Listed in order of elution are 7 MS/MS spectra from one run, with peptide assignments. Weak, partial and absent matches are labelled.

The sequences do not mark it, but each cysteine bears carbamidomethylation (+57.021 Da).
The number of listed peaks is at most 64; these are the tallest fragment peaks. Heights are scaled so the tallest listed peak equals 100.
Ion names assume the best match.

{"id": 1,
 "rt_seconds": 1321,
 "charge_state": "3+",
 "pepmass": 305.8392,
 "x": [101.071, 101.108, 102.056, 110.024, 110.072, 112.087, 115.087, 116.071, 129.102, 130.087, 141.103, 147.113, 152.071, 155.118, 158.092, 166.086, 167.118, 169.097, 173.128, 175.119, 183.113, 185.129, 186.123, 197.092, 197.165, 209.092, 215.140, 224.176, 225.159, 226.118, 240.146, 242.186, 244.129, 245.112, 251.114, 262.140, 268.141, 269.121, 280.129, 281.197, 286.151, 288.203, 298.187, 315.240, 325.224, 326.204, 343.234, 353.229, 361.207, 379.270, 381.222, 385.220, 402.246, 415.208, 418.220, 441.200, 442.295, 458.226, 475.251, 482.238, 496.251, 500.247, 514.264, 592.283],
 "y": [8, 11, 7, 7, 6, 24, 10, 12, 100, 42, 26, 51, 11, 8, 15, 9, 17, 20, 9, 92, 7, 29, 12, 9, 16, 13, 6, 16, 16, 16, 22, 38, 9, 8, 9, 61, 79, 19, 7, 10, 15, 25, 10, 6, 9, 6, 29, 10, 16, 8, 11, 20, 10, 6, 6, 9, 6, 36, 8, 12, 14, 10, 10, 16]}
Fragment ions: 175.12 is y1 +R, 288.20 is y2 +I, 402.25 is y3 +N, 286.15 is b2 +ER, 514.26 is b4 +LD, 158.09 is y1-NH3, 385.22 is y3-NH3, 500.25 is y4-NH3, 268.14 is b2-H2O, 381.22 is b3-H2O, 496.25 is b4-H2O, 102.06 is a1, 112.09 is imm. R-NH3
Best match: ERLDNIR - 0.40; else ERIDNLR - 0.40; else ERLDNLR - 0.15
I/L variants: identical fragment masses.

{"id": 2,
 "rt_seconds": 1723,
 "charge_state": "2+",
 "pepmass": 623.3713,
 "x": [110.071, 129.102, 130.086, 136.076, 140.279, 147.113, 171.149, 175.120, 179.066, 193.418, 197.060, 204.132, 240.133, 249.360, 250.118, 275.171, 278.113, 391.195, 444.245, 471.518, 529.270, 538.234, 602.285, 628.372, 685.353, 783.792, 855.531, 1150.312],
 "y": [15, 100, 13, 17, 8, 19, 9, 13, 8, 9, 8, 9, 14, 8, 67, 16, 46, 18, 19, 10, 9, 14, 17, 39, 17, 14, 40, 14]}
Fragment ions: 147.11 is y1 +K, 628.37 is y5, 855.53 is y7 +VK, 278.11 is b2 +NY, 391.20 is b3 +I, 129.10 is y1-H2O, 130.09 is y1-NH3, 250.12 is a2, 136.08 is imm. Y
Best match: NYIVKPLDRK - 0.90
Modified residues: none | Chemical formula: C57H96N16O15 | Mass error: +3.2 ppm | Share of listed intensity explained: 61% | Backbone bonds with an ion: 4 of 9

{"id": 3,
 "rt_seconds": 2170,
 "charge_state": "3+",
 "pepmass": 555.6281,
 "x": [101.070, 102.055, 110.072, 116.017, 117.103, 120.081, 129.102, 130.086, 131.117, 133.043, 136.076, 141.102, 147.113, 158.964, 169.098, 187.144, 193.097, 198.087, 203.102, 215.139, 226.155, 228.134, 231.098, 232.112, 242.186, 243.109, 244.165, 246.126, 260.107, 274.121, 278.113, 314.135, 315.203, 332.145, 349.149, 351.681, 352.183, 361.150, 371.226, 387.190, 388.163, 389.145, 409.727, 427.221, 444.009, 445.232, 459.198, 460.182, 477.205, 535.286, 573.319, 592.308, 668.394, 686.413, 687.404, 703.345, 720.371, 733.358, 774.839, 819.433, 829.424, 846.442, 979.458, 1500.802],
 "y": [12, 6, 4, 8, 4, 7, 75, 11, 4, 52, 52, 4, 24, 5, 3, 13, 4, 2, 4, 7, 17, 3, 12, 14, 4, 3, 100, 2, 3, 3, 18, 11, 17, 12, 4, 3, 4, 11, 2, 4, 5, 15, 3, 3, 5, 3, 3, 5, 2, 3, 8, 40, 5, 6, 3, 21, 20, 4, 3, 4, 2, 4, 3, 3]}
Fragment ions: 147.11 is y1 +K, 244.17 is y2 +P, 315.20 is y3 +A, 535.29 is y5 +GY, 592.31 is y6 +G, 720.37 is y7 +Q, 819.43 is y8 +V, 979.46 is y9 +C, 242.19 is b2 +LK, 573.32 is b5 +TET, 686.41 is b6 +L, 846.44 is b7 +C, 129.10 is y1-H2O, 130.09 is y1-NH3, 226.16 is y2-H2O, 703.35 is y7-NH3, 668.39 is b6-H2O, 829.42 is b7-NH3, 141.10 is int(AP-CO), 169.10 is int(AP), 187.14 is int(TL-CO), 203.10 is int(TE-CO), 215.14 is int(TL), 228.13 is int(VQ), 231.10 is int(TE), 232.11 is int(CV-CO), 243.11 is int(QGG), 246.13 is int(LC-CO), 260.11 is int(CV), 274.12 is int(LC), 278.11 is int(GGY), 314.14 is int(TET-H2O), 332.15 is int(TET), 349.15 is int(GGYA), 388.16 is int(CVQ), 445.23 is int(TETL), 101.07 is imm. Q, 102.06 is imm. E, 133.04 is imm. C(cam), 136.08 is imm. Y
Best match: LKTETLCVQGGYAPK - 0.99
Modified residues: only the fixed ones | Chemical formula: C73H121N19O23S | Mass error: +1.3 ppm | Share of listed intensity explained: 85% | Backbone bonds with an ion: 10 of 14 | From protein: Cys/Met metabolism PLP-dependent enzyme (Modular protein) (FUT82_05550, A0A0B7GZS7)

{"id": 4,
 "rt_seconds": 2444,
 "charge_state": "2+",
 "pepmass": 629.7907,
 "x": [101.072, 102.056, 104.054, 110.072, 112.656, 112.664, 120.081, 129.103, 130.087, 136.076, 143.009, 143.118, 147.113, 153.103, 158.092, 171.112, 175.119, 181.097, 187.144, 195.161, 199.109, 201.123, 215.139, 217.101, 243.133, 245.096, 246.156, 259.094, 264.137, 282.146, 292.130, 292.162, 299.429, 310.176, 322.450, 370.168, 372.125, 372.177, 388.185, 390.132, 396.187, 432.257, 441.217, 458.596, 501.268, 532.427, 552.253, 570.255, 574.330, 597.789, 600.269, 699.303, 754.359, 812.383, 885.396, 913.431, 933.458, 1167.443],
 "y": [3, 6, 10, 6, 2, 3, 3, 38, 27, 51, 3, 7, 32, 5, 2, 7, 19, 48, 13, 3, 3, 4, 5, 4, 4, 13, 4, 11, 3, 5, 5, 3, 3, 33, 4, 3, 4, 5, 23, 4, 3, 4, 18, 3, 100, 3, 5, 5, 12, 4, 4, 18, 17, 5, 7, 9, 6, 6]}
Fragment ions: 147.11 is y1 +K, 310.18 is y2 +Y, 441.22 is y3 +M, 570.26 is y4 +E, 699.30 is y5 +E, 812.38 is y6 +I, 913.43 is y7 +T, 245.10 is b2 +M(ox)P, 129.10 is y1-H2O, 130.09 is y1-NH3, 552.25 is y4-H2O, 181.10 is b2-CH4SO, 282.15 is b3-CH4SO, 754.36 is b7-CH4SO, 885.40 is b8-CH4SO, 217.10 is a2, 597.79 is precursor-CH4SO 2+, 372.13 is int(EEM-H2O), 372.18 is int(IEE), 390.13 is int(EEM), 102.06 is imm. E, 104.05 is imm. M, 136.08 is imm. Y
Best match: M(ox)PTTIEEMYK - 0.99
Modified residues: oxidation on M1 | Chemical formula: C54H87N11O19S2 | Mass error: +3.8 ppm | Share of listed intensity explained: 56% | Backbone bonds with an ion: 8 of 9 | From protein: Sugar ABC transporter substrate-binding protein (FUT82_05780, A0AAE6M7A2)

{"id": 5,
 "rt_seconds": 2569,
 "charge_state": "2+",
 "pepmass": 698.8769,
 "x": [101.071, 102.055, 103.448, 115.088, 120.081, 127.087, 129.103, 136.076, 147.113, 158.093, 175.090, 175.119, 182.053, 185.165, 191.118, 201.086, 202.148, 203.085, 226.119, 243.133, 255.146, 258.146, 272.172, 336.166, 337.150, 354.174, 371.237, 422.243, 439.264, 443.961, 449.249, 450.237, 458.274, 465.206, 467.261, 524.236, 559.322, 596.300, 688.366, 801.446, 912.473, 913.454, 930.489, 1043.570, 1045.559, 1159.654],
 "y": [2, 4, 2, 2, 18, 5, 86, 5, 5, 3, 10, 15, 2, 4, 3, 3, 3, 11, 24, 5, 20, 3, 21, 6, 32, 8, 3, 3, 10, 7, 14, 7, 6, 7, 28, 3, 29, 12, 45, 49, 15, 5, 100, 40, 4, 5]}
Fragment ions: 175.12 is y1 +R, 272.17 is y2 +P, 371.24 is y3 +V, 458.27 is y4 +S, 559.32 is y5 +T, 688.37 is y6 +E, 801.45 is y7 +I, 930.49 is y8 +E, 1043.57 is y9 +I, 354.17 is b3 +(pyro)-QNK, 467.26 is b4 +I, 596.30 is b5 +E, 158.09 is y1-NH3, 255.15 is y2-NH3, 912.47 is y8-H2O, 913.45 is y8-NH3, 336.17 is b3-H2O, 337.15 is b3-NH3, 449.25 is b4-H2O, 450.24 is b4-NH3, 439.26 is a4, 243.13 is int(IE), 101.07 is imm. Q, 102.06 is imm. E
Best match: (pyro)-QNKIEIETSVPR - 0.99
Modified residues: cyclisation to pyroglutamate on the N-terminus | Chemical formula: C60H101N17O21 | Mass error: +2.5 ppm | Share of listed intensity explained: 69% | Backbone bonds with an ion: 9 of 11 | From protein: Elongation factor G (fusA, A0A0B7GUM4)

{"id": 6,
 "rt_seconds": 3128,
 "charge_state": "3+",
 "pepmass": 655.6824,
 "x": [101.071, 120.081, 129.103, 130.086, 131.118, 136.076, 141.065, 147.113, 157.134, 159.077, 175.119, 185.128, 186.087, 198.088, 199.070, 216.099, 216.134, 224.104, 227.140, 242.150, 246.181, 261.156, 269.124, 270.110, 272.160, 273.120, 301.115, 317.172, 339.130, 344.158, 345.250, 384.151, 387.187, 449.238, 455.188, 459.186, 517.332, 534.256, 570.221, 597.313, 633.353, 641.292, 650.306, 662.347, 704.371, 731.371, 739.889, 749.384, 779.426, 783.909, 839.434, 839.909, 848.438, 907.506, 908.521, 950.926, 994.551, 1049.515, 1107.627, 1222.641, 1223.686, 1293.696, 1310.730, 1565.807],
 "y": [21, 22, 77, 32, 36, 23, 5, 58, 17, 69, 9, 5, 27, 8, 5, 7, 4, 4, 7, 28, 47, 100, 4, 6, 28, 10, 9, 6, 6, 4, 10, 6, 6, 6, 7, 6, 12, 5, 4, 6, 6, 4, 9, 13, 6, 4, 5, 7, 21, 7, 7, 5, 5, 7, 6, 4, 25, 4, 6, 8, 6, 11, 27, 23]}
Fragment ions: 147.11 is y1 +K, 246.18 is y2 +V, 345.25 is y3 +V, 517.33 is y5 +TA, 779.43 is y7 +FD, 994.55 is y9 +SK, 1107.63 is y10 +L, 1293.70 is y12 +AD, 704.37 is y13 2+ +N, 739.89 is y14 2+ +A, 1565.81 is y15 +S, 159.08 is b2 +SA, 272.16 is b3 +L, 129.10 is y1-H2O, 130.09 is y1-NH3, 731.37 is y14-NH3 2+, 141.07 is b2-H2O, 273.12 is int(SAN), 301.12 is int(NAD), 387.19 is int(ADLS), 101.07 is imm. Q, 120.08 is imm. F
Best match: SALQSANADLSKFDTAVVK - 0.99
Modified residues: none | Chemical formula: C85H141N23O30 | Mass error: +2.0 ppm | Share of listed intensity explained: 52% | Backbone bonds with an ion: 13 of 18

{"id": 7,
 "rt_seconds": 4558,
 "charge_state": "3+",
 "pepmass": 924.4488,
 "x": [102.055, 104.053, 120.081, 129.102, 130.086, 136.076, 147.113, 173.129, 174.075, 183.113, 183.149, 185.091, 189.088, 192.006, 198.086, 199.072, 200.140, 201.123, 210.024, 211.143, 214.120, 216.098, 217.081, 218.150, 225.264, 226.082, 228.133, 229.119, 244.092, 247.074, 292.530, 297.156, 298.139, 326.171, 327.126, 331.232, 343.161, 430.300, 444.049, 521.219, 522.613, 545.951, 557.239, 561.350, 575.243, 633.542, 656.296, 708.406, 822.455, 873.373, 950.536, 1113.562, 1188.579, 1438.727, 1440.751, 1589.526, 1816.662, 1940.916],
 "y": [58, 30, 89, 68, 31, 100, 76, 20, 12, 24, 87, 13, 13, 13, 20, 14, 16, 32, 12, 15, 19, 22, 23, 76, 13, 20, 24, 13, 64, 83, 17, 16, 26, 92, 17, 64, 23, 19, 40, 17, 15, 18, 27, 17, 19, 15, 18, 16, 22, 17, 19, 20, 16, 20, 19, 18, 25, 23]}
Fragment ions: 147.11 is y1 +K, 218.15 is y2 +A, 331.23 is y3 +L, 430.30 is y4 +V, 561.35 is y5 +M, 708.41 is y6 +F, 822.46 is y7 +N, 1113.56 is y9 +YQ, 1438.73 is y12 +PLD, 247.07 is b2 +MD, 575.24 is b5 +INT, 129.10 is y1-H2O, 130.09 is y1-NH3, 200.14 is y2-H2O, 201.12 is y2-NH3, 557.24 is b5-H2O, 656.30 is b6-H2O, 873.37 is b8-NH3, 183.15 is int(PL-CO), 189.09 is int(SE-CO), 198.09 is int(NT-H2O), 199.07 is int(SE-H2O), 211.14 is int(PL), 216.10 is int(NT), 217.08 is int(SE), 226.08 is int(NE-H2O), 228.13 is int(IN), 229.12 is int(DI), 244.09 is int(NE), 326.17 is int(PLD), 343.16 is int(DIN), 102.06 is imm. E, 104.05 is imm. M, 120.08 is imm. F, 136.08 is imm. Y
Best match: MDINTVSEVNETPLDYQNFMVLAK - 0.90
Modified residues: none | Chemical formula: C121H191N29O41S2 | Mass error: +1.9 ppm | Share of listed intensity explained: 76% | Backbone bonds with an ion: 11 of 23 | From protein: Basic membrane protein (tpn39b, A0A0B7GTT8)

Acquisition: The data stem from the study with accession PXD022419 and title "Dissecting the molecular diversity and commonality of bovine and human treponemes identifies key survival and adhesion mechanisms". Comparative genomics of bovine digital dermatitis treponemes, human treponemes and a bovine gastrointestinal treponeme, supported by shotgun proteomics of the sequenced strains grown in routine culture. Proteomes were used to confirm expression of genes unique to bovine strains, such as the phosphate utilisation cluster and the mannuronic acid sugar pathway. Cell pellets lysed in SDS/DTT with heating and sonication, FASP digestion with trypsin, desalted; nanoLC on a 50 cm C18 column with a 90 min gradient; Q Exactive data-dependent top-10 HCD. The sample: material: cell pellet. Enzymatic digestion was performed using trypsin. Which instrument? Q Exactive.